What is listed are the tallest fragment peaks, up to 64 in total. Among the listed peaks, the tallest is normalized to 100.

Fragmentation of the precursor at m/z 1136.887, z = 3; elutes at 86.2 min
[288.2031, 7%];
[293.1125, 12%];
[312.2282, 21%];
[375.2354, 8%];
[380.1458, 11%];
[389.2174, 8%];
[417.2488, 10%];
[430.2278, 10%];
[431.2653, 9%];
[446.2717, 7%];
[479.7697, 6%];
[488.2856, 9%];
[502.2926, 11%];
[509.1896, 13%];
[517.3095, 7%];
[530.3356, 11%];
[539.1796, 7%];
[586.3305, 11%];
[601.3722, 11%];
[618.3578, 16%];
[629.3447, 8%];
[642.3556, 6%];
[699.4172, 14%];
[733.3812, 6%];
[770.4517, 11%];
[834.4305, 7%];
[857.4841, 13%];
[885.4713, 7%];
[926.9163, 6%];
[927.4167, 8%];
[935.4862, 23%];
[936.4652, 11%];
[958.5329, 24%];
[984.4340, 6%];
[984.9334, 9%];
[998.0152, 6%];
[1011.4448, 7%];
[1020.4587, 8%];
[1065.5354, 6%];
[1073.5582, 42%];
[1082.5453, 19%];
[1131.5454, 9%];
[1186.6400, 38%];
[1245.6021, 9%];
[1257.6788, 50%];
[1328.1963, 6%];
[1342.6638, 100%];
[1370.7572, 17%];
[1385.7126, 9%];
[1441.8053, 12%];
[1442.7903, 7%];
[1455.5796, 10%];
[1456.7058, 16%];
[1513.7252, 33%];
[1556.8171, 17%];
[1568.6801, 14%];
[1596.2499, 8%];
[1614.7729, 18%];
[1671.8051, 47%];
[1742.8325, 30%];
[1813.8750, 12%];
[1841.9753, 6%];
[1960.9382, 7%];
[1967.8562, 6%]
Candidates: {"SEYEMDSLEKDQIGNIDALALDTSAIRPDAK": "99%"}
Modifications: none
Matched intensity: 40%
Cleavages seen: 17 of 30
Measured neutral mass: 3407.639 Da
Order taken from the database: S1-Y3, M5-Q12, G14-I16, P28-D29, A30-K31
Peak assignments: b3 = 380.1458, y4 = 430.2278, y9²⁺ = 479.7697, b4 = 509.1896, int YEMD = 539.1796, y5 = 586.3305, y12²⁺ = 629.3447, y6 = 699.4172, y7 = 770.4517, y8 = 857.4841, b16²⁺ = 926.9163, b16²⁺ isotope = 927.4167, y9 = 958.5329, b17²⁺ = 984.4340, b17²⁺ isotope = 984.9334, b18-NH3²⁺ = 1011.4448, y10 = 1073.5582, y11 = 1186.6400, y12 = 1257.6788, y13 = 1370.7572, y14 = 1441.8053, b12 = 1455.5796, y15 = 1556.8171, b13 = 1568.6801, b29²⁺ = 1596.2499, b17 = 1967.8562
Likely also present: VVIFAAGTGNPYFTTDTAASLR, 2+, precursor 1136.58. Ions: y2 = 288.2031, b3 = 312.2282, y3 = 375.2354, y4 = 446.2717, y5 = 517.3095, b5 = 530.3356, b6 = 601.3722, y6 = 618.3578, y7 = 733.3812, y8 = 834.4305, y10 = 1082.5453, y12 = 1342.6638, y13 = 1456.7058, y14 = 1513.7252, y15 = 1614.7729, y16 = 1671.8051, y17 = 1742.8325, y18 = 1813.8750, y19 = 1960.9382

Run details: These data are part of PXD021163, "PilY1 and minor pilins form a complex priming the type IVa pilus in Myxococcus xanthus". The analysed material came from Myxococcus xanthus DK 1622. The sample: strain: DK1622 derivative. The sample was digested using trypsin. MS instrument: Q Exactive.